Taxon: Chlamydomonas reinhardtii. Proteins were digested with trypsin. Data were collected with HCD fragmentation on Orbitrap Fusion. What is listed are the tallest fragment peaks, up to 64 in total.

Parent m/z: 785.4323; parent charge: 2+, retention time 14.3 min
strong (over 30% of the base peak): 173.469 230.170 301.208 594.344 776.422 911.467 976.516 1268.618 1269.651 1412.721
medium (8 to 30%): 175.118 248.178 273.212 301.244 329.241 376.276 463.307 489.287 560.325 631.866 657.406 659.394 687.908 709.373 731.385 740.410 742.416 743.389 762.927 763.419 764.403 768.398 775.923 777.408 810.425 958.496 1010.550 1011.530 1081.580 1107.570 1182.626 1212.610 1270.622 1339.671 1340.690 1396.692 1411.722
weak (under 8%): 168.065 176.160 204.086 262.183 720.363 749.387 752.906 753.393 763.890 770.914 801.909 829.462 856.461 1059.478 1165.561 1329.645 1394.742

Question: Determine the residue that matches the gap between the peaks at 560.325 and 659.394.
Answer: The match is valine (V): gap 99.069, residue mass 99.068.

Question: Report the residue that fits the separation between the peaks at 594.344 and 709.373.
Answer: Difference 115.029, in line with aspartate (D) (residue mass 115.027).

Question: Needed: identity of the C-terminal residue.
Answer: The residue is lysine (K).

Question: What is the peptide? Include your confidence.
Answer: [TMT6plex]-ASTAVTTDMSK[TMT6plex] (0.99)

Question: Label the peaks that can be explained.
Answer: 230.17 -> whole tag, 273.21 -> a(1), 301.21 -> b(1), 376.28 -> y(1), 463.31 -> y(2), 489.29 -> b(3), 560.33 -> b(4), 594.34 -> y(3), 659.39 -> b(5), 709.37 -> y(4), 776.42 -> prec-H2O++, 810.43 -> y(5), 911.47 -> y(6), 958.50 -> b(8)-H2O, 976.52 -> b(8), 1010.55 -> y(7), 1081.58 -> y(8), 1182.63 -> y(9), 1269.65 -> y(10)

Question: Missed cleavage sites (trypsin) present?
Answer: No.